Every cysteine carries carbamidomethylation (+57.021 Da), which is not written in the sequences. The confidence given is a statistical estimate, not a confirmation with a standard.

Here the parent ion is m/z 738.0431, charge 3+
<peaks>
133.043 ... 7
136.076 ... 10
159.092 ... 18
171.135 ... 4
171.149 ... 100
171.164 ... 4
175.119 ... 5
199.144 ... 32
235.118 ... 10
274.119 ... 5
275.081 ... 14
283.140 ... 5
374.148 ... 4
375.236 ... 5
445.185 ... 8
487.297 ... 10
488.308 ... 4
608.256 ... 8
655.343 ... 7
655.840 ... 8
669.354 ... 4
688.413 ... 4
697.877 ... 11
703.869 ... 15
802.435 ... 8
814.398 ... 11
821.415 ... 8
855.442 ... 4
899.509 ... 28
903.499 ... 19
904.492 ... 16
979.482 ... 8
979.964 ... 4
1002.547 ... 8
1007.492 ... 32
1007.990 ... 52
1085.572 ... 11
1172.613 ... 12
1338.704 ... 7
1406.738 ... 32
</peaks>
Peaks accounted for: 175.119 is y1; 375.236 is y3; 899.509 is y7; 1085.572 is y8; 1172.613 is y9; 655.343 is y10(2+); 1406.738 is y11; 703.869 is y11(2+); 1007.492 is y17(2+); 199.144 is b2; 171.149 is a2; 235.118 is int(PH); 274.119 is int(SW); 275.081 is int(GGC); 374.148 is int(VGGC); 133.043 is immonium C(cam); 136.076 is immonium Y; 159.092 is immonium W; 655.840 is y10(2+) 13C; 1007.990 is y17(2+) 13C
Rank 1: VVGGCVAYPHSWPWQISLR, probability 90%
Mods: only the fixed ones | Calculated mass: 2211.1048 Da | Precursor mass error: +1.2 ppm | Intensity explained: 72% | Cleavages seen: 8 of 18 | Taxon: Macaca mulatta | Precursor neutral mass: 2211.107 Da | Order not fixed by the main ion series: G3-Y8, P13-I16, S17-L18

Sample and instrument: Sample organism: Macaca mulatta. Proteolysis: trypsin. The fragmentation method was HCD, and the measurements were made on Q Exactive.